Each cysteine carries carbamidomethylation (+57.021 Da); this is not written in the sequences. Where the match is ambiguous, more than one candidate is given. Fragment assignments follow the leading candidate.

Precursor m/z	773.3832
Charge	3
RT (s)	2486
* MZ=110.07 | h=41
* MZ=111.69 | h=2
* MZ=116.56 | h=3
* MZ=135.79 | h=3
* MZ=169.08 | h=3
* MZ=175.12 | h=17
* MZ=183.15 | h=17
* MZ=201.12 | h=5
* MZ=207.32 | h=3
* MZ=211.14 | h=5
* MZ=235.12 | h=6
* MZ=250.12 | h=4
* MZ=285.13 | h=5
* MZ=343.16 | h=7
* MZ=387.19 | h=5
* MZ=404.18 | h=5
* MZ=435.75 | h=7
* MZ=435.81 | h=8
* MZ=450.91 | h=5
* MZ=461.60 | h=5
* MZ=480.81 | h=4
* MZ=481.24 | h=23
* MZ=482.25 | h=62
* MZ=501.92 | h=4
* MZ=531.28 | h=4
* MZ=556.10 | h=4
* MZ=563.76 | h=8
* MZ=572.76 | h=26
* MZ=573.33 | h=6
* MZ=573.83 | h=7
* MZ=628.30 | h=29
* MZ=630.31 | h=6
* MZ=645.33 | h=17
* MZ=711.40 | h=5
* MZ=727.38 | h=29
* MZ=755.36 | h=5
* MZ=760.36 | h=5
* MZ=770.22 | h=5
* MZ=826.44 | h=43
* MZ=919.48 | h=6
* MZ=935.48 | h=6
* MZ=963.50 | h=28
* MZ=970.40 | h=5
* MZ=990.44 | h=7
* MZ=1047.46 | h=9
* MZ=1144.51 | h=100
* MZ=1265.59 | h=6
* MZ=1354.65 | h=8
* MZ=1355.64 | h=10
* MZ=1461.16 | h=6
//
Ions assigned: 175.12 = y1, 404.18 = y3, 645.33 = y5, 990.44 = y8, 1047.46 = y9, 1144.51 = y10, 572.76 = y10++, 1354.65 = y12, 628.30 = y5-NH3, 563.76 = y10-H2O++, 183.15 = internal PL-CO, 201.12 = internal SI, 211.14 = internal PL, 235.12 = internal HP, 285.13 = internal HF, 343.16 = internal LND, 110.07 = H immonium, 1355.64 = y12 isotope
Candidate sequences:
1) [+43.0058]-TSIHFVVHPLPGTEDQLNDR (confidence 90%)
Modifications: carbamylation on the N-terminus | Precursor error: -7.5 ppm | Protein: E3 ubiquitin-protein ligase UBR5 (UBR5, O95071) | Organism: Homo sapiens | Order taken from the database: T1-H8, P9-L10, T13-D15, Q16-L17, N18-D19

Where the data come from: Sample source (organism): Homo sapiens. Enzymatic digestion was performed using trypsin. MS2 fragmentation method: HCD.